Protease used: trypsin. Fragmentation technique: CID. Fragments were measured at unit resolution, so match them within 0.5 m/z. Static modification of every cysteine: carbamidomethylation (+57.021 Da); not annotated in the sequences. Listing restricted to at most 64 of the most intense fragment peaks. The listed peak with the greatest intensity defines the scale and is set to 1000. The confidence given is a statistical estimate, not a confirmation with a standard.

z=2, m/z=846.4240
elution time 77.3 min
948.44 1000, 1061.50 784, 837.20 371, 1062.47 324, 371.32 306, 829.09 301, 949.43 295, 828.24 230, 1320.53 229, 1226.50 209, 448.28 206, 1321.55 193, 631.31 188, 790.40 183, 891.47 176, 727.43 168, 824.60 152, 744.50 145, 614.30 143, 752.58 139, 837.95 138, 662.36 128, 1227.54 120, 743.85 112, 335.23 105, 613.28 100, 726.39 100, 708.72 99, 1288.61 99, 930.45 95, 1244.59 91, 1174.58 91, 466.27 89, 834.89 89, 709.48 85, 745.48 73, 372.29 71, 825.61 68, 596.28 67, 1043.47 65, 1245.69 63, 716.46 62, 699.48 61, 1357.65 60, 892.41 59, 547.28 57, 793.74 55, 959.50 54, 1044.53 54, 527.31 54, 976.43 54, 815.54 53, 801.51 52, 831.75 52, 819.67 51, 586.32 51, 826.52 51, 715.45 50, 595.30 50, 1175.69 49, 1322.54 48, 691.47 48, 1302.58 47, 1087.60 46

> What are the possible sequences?
- TSSQNILGTQDVICR [0.99]

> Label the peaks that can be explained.
y8 948.44; y9 1061.50; precursor-H2O++ 837.20; y9 13C 1062.47; y8 13C 949.43; y3 448.28; b6 631.31; y6 790.40; y7 891.47; b7-NH3 727.43; b7 744.50; b6-NH3 614.30; y13++ 752.58; y5 662.36; y2 335.23; b6-H2O 613.28; b7-H2O 726.39; y11 1288.61; y8-H2O 930.45; b12 1244.59; y10 1174.58; b7 13C 745.48; y9-H2O 1043.47; b12 13C 1245.69; a7 716.46; b13 1357.65; y7 13C 892.41; y4 547.28; b8 801.51; y10 13C 1175.69

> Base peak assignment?
m/z 948.44 corresponds to y8, i.e. the last 8 residues (GTQDVICR), charge 1+.

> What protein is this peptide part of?
Deleted in malignant brain tumors 1 protein (A0A8W8NNA0), residues 247 to 261; it is shared, with other genes numbering 1.